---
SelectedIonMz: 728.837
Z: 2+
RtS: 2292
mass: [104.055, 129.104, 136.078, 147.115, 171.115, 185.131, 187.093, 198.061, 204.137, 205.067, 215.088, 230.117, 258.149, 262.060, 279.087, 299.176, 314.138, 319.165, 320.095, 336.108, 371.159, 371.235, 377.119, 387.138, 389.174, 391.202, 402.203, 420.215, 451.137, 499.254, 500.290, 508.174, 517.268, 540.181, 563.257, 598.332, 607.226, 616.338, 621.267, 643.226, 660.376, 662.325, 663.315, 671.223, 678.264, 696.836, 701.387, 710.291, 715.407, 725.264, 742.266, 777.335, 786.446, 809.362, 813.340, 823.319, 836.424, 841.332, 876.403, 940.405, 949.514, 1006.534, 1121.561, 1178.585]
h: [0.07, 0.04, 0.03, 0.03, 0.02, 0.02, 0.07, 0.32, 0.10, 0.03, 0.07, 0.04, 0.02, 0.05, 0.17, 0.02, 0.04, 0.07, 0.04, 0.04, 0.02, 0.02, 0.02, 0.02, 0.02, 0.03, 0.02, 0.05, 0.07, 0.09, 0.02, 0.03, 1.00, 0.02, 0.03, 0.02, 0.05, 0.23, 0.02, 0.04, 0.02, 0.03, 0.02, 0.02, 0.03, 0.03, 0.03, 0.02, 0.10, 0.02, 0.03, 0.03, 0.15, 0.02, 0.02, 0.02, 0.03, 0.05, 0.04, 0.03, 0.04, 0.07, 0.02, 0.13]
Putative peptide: MM(+15.99)GDGYAVVPTDGK
Estimated probability: 0.95
Monoisotopic mass: 1455.6374 Da; Explained intensity: 79%; Protein: PTS glucose transporter subunit IIA (RAK27_01580, A0AAW9JYC2); Location: 51-64; Organism: Carnobacterium maltaromaticum; Measured neutral mass: 1455.659 Da
Fragment annotation: 517.268 is y5, 616.338 is y6, 279.087 is b2, 786.446 is y8, 1178.585 is y12, 715.407 is y7, 204.137 is y2, 499.254 is y5-H2O, 451.137 is b4, 319.165 is y3, 104.055 is imm(M), 215.088 is b2-CH4SO, 1006.534 is y10, 841.332 is b8, 607.226 is b6-CH4SO, 420.215 is y4, 320.095 is int. M(+15.99)GD, 129.104 is y1-H2O, 314.138 is int. PTD, 949.514 is y9, 336.108 is b3, 643.226 is a6, 876.403 is b9-CH4SO, 696.836 is prec-CH4SO 2+, 147.115 is y1, 777.335 is b8-CH4SO, 742.266 is b7, 391.202 is int. GYAV, 136.078 is imm(Y), 678.264 is b7-CH4SO, 205.067 is int. M(+15.99)G, 940.405 is b9, 598.332 is y6-H2O, 823.319 is b8-H2O, 371.159 is int. PTDG, 671.223 is b6, 171.115 is int. AV, 1121.561 is y11, 813.340 is a8, 402.203 is y4-H2O, 377.119 is int. M(+15.99)GDG, 387.138 is b4-CH4SO, 663.315 is y13 2+

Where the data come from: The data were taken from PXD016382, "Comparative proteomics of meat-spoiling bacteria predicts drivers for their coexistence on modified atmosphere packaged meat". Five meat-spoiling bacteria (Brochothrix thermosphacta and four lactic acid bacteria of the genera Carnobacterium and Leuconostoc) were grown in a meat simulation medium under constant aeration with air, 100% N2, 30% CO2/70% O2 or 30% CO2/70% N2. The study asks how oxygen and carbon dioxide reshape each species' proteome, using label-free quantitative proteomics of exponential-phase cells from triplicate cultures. Experimental condition: material: bacterial cells; medium: meat simulation medium; time: exponential growth phase. The enzyme used for digestion was trypsin. Run on Q Exactive HF-X, fragmented with HCD.